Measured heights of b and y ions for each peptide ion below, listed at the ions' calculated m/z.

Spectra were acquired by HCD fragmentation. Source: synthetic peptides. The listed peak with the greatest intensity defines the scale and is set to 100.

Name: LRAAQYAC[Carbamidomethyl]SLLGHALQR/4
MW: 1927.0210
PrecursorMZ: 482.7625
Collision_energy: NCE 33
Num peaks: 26
175.119 16 y1
270.192 3 b2
270.666 8 b5^2
303.178 8 y2
312.682 17 y5^2
341.193 22 y6^2
341.230 4 b3
352.198 5 b6^2
385.541 1 y10^3
397.735 23 y7^2
412.267 22 b4
416.262 12 y3
454.277 15 y8^2
487.299 36 y4
497.793 27 y9^2
540.325 92 b5
577.809 37 y10^2
613.327 12 y11^2
624.358 26 y5
681.379 100 y6
694.859 4 y12^2
703.389 46 b6
774.426 16 b7
794.463 50 y7
907.547 14 y8
994.579 13 y9

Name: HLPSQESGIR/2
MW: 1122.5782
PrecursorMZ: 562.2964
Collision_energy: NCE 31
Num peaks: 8
175.119 1 y1
251.150 53 b2
432.257 2 y4
437.225 5 y8^2
493.767 3 y9^2
776.390 2 y7
873.442 100 y8
986.527 4 y9

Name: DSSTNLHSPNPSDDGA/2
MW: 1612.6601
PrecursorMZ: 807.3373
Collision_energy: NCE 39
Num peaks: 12
147.076 65 y2
203.066 68 b2
262.103 25 y3
464.162 13 y5
505.189 18 b5
561.215 100 y6
618.273 45 b6
619.276 11 b12^2
755.332 61 b7
842.364 71 b8
939.417 13 b9
1053.460 38 b10

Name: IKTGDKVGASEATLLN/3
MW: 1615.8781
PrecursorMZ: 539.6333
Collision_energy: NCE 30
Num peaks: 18
133.061 100 y1
242.186 11 b2
246.145 19 y2
343.234 1 b3
515.282 3 b5
543.793 3 b11^2
579.312 12 b12^2
629.836 43 b13^2
643.377 3 b6
686.378 30 b14^2
742.446 3 b7
742.920 7 b15^2
870.504 2 b9
957.536 1 b10
1086.579 2 b11
1157.616 2 b12
1258.664 3 b13
1371.748 2 b14

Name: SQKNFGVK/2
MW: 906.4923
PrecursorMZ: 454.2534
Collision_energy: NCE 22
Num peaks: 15
147.113 32 y1
216.098 50 b2
246.181 2 y2
303.203 4 y3
331.666 3 b6^2
344.193 2 b3
346.708 9 y6^2
410.737 10 y7^2
450.271 7 y4
458.236 3 b4
564.314 32 y5
605.304 3 b5
662.326 4 b6
692.409 100 y6
761.394 18 b7

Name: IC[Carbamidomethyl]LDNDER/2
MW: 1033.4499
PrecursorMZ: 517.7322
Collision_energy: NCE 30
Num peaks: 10
175.119 7 y1
274.122 37 b2
304.162 32 y2
387.206 1 b3
419.188 2 y3
461.190 15 y7^2
533.231 21 y4
648.258 42 y5
761.342 100 y6
921.373 57 y7

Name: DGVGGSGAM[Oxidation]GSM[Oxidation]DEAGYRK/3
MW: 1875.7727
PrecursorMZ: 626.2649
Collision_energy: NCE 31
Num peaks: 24
147.113 2 y1
173.056 12 b2
272.124 13 b3
297.672 2 y5^2
303.214 3 y2
329.146 4 b4
386.167 1 b5
523.299 7 y4
530.221 1 b7
565.251 6 y10^2
594.336 8 y5
638.768 11 y11^2
674.287 6 y12^2
702.798 18 y13^2
723.378 10 y6
746.314 14 y14^2
774.825 17 y15^2
803.335 100 y16^2
838.405 5 y7
852.869 3 y17^2
985.441 3 y8
1072.473 3 y9
1129.494 10 y10
1276.530 3 y11

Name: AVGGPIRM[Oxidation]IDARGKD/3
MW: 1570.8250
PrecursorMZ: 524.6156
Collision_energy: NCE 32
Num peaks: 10
134.045 1 y1
171.113 12 b2
228.134 1 b3
273.653 4 y5^2
546.299 10 y5
644.346 7 y11^2
661.326 2 y6
672.856 7 y12^2
701.367 100 y13^2
750.901 4 y14^2

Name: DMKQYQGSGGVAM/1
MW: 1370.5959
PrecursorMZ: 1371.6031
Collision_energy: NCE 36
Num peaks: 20
221.095 7 y2
247.075 8 b2
320.164 2 y3
375.170 37 b3
434.207 4 y5
503.228 100 b4
521.239 6 y6
578.260 12 y7
666.292 57 b5
706.319 22 y8
794.350 32 b6
851.372 15 b7
869.382 11 y9
938.404 9 b8
995.425 4 b9
1052.447 11 b10
1125.536 9 y11
1151.515 17 b11
1222.552 10 b12
1256.576 6 y12

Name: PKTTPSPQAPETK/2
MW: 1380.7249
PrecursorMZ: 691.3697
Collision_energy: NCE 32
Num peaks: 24
147.113 5 y1
226.155 56 b2
248.160 21 y2
327.203 16 b3
385.706 2 y7^2
428.250 18 b4
474.256 43 y4
477.748 5 y9^2
528.272 1 y10^2
545.293 12 y5
612.335 5 b6
618.317 1 b12^2
642.843 21 y12^2
673.352 10 y6
770.404 29 y7
837.446 4 b8
857.436 6 y8
908.484 18 b9
954.489 100 y9
1055.537 27 y10
1134.579 11 b11
1156.584 61 y11
1235.627 2 b12
1284.679 1 y12

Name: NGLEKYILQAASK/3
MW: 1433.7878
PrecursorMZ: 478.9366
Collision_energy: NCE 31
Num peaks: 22
147.113 51 y1
172.072 33 b2
234.145 44 y2
252.642 5 y5^2
285.156 22 b3
305.182 32 y3
309.184 10 y6^2
376.219 88 y4
414.198 10 b4
504.278 88 y5
511.306 15 y9^2
542.293 7 b5
575.827 22 y10^2
617.362 100 y6
632.369 27 y11^2
660.880 49 y12^2
705.357 41 b6
730.446 33 y7
818.441 29 b7
893.509 37 y8
931.525 5 b8
1021.604 4 y9

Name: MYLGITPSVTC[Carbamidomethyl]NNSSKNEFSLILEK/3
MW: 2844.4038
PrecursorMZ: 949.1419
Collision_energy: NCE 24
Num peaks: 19
147.113 2 y1
276.155 1 y2
295.111 36 b2
389.239 4 y3
408.195 11 b3
465.217 18 b4
578.301 11 b5
654.364 1 y11^2
679.348 10 b6
942.462 4 y16^2
991.996 2 y17^2
1035.512 3 y18^2
1084.039 100 y19^2
1092.594 2 y9
1134.562 79 y20^2
1191.104 14 y21^2
1219.615 56 y22^2
1276.157 27 y23^2
1357.689 1 y24^2

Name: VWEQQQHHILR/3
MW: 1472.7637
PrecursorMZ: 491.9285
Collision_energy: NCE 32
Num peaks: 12
175.119 85 y1
286.155 45 b2
288.203 35 y2
401.287 25 y3
466.265 10 y7^2
530.294 30 y8^2
538.346 55 y4
594.815 100 y9^2
675.405 40 y5
687.855 60 y10^2
803.464 15 y6
931.522 25 y7